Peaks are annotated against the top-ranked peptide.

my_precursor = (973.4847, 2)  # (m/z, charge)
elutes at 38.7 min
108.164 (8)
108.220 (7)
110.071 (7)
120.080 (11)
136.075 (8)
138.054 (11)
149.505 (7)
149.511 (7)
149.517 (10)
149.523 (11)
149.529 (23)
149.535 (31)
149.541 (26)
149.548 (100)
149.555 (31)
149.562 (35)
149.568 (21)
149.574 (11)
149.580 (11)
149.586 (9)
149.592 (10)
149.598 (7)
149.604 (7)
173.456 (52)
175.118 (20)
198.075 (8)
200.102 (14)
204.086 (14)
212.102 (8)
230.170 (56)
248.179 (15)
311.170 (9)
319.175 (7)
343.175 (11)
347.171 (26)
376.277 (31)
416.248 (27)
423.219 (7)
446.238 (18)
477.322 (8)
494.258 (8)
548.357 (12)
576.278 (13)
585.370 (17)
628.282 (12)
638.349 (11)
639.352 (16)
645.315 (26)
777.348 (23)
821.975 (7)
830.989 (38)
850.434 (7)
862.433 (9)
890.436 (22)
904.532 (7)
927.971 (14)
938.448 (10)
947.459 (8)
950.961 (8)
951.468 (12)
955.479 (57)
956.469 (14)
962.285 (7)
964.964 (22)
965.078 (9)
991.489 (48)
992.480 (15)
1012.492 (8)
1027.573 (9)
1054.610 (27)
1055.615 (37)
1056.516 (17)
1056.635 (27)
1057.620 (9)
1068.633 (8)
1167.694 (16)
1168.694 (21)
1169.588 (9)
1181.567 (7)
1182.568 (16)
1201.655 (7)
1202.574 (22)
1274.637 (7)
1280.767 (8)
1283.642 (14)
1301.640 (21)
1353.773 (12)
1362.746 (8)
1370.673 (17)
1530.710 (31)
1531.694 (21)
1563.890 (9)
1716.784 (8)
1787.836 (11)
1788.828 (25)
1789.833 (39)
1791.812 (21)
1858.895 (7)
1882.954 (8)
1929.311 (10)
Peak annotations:
175.118 → y1
230.170 → whole tag
311.170 → internal-PNV
416.248 → b1
576.278 → b2
628.282 → y5-17
645.315 → y5
777.348 → b4
890.436 → b5
938.448 → y8-17
955.479 → y8
964.964 → precursor-17^2
991.489 → b6
1056.516 → y9
1169.588 → y10
1202.574 → b8
1283.642 → y11
1301.640 → b9
1370.673 → y12
1530.710 → y13
Top hit: (tmt)-WC(cam)SNLTPNVPNVC(cam)R
Confidence: almost certain
Elemental formula: C80[13C]4H133N24[15N]O24S2; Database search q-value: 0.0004; From protein: Sperm acrosome membrane-associated protein 3 (SPACA3, Q8IXA5); Protein positions: 150-163; Neutral mass: 1944.955 Da

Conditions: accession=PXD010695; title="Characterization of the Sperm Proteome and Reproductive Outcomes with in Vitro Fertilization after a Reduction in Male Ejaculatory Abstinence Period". Species sampled: Homo sapiens. The proteins had been digested by trypsin. Recorded with HCD fragmentation (instrument: Orbitrap Fusion).